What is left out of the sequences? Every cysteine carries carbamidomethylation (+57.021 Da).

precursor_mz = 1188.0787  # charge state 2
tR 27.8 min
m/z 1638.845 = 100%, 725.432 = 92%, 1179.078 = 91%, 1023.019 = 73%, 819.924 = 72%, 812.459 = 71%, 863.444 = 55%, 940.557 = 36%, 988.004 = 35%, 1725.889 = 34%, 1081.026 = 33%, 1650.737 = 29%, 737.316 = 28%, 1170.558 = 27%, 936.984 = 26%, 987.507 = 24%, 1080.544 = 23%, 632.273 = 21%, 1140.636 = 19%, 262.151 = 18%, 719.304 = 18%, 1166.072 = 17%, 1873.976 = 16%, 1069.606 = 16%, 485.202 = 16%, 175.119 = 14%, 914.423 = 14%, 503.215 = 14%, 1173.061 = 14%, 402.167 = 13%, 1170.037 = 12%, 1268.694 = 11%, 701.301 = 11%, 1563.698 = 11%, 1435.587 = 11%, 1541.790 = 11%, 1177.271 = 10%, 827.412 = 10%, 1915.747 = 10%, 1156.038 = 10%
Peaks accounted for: 175.119 = y1, 262.151 = y2, 725.432 = y7, 812.459 = y8, 940.557 = y9, 1069.606 = y10, 1140.636 = y11, 1268.694 = y12, 1541.790 = y15, 1638.845 = y16, 819.924 = y16++, 1725.889 = y17, 863.444 = y17++, 936.984 = y18++, 987.507 = y19++, 1023.019 = y20++, 1080.544 = y21++, 402.167 = b4, 503.215 = b5, 737.316 = b7, 1435.587 = b14, 1563.698 = b15, 1650.737 = b16, 485.202 = b5-H2O, 632.273 = b6-H2O, 719.304 = b7-H2O, 1179.078 = parent-H2O++, 988.004 = y19++ M+1
Top hit: SQDATFSPGSEQAEKSPGPIVSR, probability 99%
Modifications: none; Calculated mass: 2374.1401 Da; Mass error: +1.2 ppm; Residues the ladder does not order: S1-Q2, G9-E11, P17-V21

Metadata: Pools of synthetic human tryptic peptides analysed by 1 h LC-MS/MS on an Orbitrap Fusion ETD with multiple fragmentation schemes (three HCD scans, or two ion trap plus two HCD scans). Experimental condition: run type: standard. The technique used to fragment the peptides was HCD. The peptides are synthetic standards.